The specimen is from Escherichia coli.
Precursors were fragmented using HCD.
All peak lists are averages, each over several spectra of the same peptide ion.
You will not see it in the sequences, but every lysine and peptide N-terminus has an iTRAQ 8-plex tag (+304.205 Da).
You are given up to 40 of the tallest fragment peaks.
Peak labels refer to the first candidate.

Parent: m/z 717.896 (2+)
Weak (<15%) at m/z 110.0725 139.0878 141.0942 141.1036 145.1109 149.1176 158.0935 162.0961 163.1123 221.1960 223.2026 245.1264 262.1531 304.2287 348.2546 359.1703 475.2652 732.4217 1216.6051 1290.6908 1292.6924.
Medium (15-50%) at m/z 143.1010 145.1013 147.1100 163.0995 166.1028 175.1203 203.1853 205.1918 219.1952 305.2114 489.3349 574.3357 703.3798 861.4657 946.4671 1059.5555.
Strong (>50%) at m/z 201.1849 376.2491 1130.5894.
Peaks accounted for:
- 158.0935: y1-NH3
- 175.1203: y1
- 245.1264: y2-NH3
- 262.1531: y2
- 305.2114: tag ion
- 348.2546: a1
- 359.1703: y3-NH3
- 376.2491: b1
- 475.2652: y4
- 489.3349: b2
- 574.3357: y5
- 703.3798: y6
- 732.4217: b5
- 861.4657: b6
- 946.4671: y9
- 1059.5555: y10
Shortlist:
- ALGADEVVNSR, 99%
Elemental formula: C53[13C]7H103N18[15N]O21
Calculated monoisotopic mass: 1433.7781 Da
Backbone bonds with an ion: 7 of 10
Taxon: Escherichia coli
Order not shown by the fragments: G3-D5, V8-N9